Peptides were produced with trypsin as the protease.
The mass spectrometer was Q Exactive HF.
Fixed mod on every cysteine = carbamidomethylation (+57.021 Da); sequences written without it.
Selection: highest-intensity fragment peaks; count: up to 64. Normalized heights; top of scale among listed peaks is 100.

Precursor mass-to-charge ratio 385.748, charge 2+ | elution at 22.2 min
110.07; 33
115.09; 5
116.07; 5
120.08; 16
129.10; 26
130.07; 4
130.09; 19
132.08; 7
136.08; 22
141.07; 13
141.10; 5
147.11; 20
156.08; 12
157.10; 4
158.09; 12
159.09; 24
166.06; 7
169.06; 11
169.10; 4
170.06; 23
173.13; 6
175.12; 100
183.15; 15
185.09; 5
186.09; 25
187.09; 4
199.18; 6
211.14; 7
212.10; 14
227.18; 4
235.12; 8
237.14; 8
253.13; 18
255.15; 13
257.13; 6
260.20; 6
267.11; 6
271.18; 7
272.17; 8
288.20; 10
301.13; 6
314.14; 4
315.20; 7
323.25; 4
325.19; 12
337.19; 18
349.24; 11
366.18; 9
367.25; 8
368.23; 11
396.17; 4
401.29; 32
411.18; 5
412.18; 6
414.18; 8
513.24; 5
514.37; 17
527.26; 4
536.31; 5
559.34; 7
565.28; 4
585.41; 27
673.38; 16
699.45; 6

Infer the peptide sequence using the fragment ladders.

The precursor's neutral mass is 769.481 Da, given m/z 385.748 and charge 2+.

For the y series, read from the C-terminus and start from water plus a proton (19.018):
y1 175.12: +156.10 = R
y2 288.20: +113.08 = L/I
y3 401.29: +113.09 = L/I
y4 514.37: +113.08 = L/I
y5 585.41: +71.04 = A
y6 699.45: +114.04 = N
Step from the final y ion to the whole peptide (MH+): 71.04 = A

b ions: N-terminus first, starting mass one proton (1.007):
b2 186.09: +185.08 = possibly A + N, or G + Q
b3 257.13: +71.04 = A

Result: ANALLIR, 769.481 Da (calculated). Note that the steps do not separate L from I.

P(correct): 0.99
Annotation:
* 158.09 = a2
* 169.06 = b2-NH3
* 175.12 = y1
* 186.09 = b2
* 257.13 = b3
* 271.18 = y2-NH3
* 288.20 = y2
* 401.29 = y3
* 514.37 = y4
* 585.41 = y5
* 699.45 = y6